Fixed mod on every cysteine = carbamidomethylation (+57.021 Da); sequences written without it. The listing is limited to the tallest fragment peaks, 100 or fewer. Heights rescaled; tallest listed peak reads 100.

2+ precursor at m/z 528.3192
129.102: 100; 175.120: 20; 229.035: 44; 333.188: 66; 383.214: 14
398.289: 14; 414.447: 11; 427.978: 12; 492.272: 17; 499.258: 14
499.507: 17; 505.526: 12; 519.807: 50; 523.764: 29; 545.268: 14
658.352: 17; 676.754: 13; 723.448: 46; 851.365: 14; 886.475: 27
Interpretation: KLRLPDASR 0.99
Modified residues: none
Formula: C45H82N16O13
Calculated monoisotopic mass: 1054.6247 Da
Precursor mass error: -0.8 ppm
Intensity explained: 41%
Bonds covered: 4 of 8
Protein match: Microtubule-associated protein 1A (MAP1A, P78559)
Residues: 142-150
Taxon: Homo sapiens
Observed mass: 1054.624 Da
Fragment assignments: y1 at 175.120 | y3 at 333.188 | y5 at 545.268 | y6 at 658.352 | b3 at 398.289 | b6 at 723.448 | prec-NH3(2+) at 519.807

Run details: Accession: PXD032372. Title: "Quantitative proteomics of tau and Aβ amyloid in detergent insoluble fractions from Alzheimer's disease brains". Organism of origin: Homo sapiens. Conditions of this sample: material: frontal cortex; clinical group: Alzheimer's disease. Protein cleavage by Lys-N. Instrument: Orbitrap Eclipse (fragmentation by HCD).